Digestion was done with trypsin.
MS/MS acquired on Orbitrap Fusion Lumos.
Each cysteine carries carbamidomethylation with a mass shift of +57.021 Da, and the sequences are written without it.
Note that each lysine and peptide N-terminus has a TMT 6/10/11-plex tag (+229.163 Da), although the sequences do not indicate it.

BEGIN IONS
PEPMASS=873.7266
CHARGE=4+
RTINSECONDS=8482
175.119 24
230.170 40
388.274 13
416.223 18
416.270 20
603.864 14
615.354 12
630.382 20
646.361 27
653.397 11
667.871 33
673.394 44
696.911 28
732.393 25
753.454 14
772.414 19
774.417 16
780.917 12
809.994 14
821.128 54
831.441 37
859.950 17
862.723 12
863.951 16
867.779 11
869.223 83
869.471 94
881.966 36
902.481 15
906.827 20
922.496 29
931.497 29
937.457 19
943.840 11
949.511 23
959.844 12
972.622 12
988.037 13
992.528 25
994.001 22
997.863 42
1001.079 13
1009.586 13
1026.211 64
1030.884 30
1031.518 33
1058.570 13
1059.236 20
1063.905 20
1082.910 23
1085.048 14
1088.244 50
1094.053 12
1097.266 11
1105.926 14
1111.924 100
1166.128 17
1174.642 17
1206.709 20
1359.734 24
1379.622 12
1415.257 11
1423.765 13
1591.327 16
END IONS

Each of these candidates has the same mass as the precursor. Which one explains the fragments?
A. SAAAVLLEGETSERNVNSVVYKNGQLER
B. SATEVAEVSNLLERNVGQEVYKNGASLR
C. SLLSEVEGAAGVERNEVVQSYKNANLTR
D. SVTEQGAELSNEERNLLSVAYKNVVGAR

It's D: SVTEQGAELSNEERNLLSVAYKNVVGAR.

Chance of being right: 99%
Explained peaks: 175.119 y1 | 615.354 y6 | 972.622 y7 | 1206.709 y9 | 603.864 y9^2 | 653.397 y10^2 | 696.911 y11^2 | 753.454 y12^2 | 809.994 y13^2 | 630.382 y15^3 | 1009.586 y16^2 | 673.394 y16^3 | 1174.642 y19^2 | 821.128 y20^3 | 1359.734 y23^2 | 906.827 y23^3 | 1423.765 y24^2 | 949.511 y24^3 | 992.528 y25^3 | 1026.211 y26^3 | 1059.236 y27^3 | 416.270 b2 | 646.361 b4 | 774.417 b5 | 831.441 b6 | 902.481 b7 | 1031.518 b8 | 937.457 b15^2 | 994.001 b16^2 | 1094.053 b18^2 | 959.844 b22^3 | 997.863 b23^3 | 1030.884 b24^3 | 1063.905 b25^3 | 1082.910 b26^3 | 1001.079 y16-NH3^2 | 1166.128 y19-NH3^2 | 1415.257 y24-NH3^2 | 1085.048 b18-H2O^2 | 388.274 a2 | 869.223 precursor-H2O^4 | 869.471 precursor-NH3^4 | 230.170 cleaved tag